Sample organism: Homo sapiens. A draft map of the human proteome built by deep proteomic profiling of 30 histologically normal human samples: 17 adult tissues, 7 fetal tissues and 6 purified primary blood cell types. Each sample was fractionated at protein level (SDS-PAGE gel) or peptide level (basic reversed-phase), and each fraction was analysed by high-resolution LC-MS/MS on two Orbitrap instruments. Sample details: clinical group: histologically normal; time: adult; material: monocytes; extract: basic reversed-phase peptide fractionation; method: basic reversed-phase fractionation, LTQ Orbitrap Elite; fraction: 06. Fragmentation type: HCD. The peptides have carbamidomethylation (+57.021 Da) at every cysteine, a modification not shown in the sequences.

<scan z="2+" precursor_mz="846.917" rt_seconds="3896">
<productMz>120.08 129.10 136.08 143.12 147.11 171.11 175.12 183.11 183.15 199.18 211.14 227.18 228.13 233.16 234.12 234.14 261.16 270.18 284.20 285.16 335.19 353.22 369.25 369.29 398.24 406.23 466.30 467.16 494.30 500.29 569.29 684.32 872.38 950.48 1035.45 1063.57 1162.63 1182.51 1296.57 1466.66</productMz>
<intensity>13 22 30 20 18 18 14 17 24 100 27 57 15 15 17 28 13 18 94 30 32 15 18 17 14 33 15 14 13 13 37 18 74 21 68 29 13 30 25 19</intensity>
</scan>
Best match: LLGLNFYGMDYATSK (prob. 99%)
Mods: none | Chemical formula: C78H117N17O23S | Theoretical neutral mass: 1691.8229 Da | Share of listed intensity explained: 72% | Cleavages seen: 11 of 14 | From protein: Chitinase domain-containing protein 1 (CHID1, Q9BWS9) | Residues: 296-310 | Organism: Homo sapiens | Order taken from the database: L4-N5, G8-M9
Fragment annotation: 120.08 (imm F); 129.10 (y1-H2O); 136.08 (imm Y); 143.12 (internal LG-CO); 147.11 (y1); 171.11 (internal LG); 199.18 (a2); 227.18 (b2); 228.13 (internal LN); 234.14 (y2); 284.20 (b3); 285.16 (internal GLN); 335.19 (y3); 398.24 (internal LGLN); 406.23 (y4); 467.16 (internal YGMD); 494.30 (b5-NH3); 569.29 (y5); 684.32 (y6); 872.38 (y8); 1035.45 (y9); 1182.51 (y10); 1466.66 (y13)